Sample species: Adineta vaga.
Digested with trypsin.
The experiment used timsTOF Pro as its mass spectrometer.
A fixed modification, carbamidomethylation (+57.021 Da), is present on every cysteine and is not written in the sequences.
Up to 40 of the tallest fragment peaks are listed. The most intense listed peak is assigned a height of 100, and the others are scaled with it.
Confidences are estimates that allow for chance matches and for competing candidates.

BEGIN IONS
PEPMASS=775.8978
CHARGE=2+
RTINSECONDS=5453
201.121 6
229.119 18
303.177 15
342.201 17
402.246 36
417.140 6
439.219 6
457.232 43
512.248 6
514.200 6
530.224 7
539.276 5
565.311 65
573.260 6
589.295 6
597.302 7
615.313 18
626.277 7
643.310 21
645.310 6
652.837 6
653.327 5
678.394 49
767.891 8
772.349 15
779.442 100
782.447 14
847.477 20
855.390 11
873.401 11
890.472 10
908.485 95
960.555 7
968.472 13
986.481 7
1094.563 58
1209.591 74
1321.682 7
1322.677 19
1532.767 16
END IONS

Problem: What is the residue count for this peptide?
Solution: The peptide is 13 residues long.

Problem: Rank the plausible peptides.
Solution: DLLDWETLYVAGR
Estimated confidence: almost certain, 99%

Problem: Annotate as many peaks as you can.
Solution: 201.121 [a2] | 229.119 [b2] | 303.177 [y3] | 342.201 [b3] | 402.246 [y4] | 439.219 [b4-H2O] | 457.232 [b4] | 539.276 [y9-NH3++] | 565.311 [y5] | 615.313 [a5] | 643.310 [b5] | 652.837 [y11-H2O++] | 653.327 [y11-NH3++] | 678.394 [y6] | 772.349 [b6] | 779.442 [y7] | 855.390 [b7-H2O] | 873.401 [b7] | 890.472 [y8-H2O] | 908.485 [y8] | 968.472 [b8-H2O] | 986.481 [b8] | 1094.563 [y9] | 1209.591 [y10] | 1322.677 [y11]

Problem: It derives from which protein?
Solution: Phosphatidate cytidylyltransferase, mitochondrial (XAT740_LOCUS60385, A0A816H0Q8, Adineta ricciae), residues 124 to 136; number of other genes with the same peptide: 6.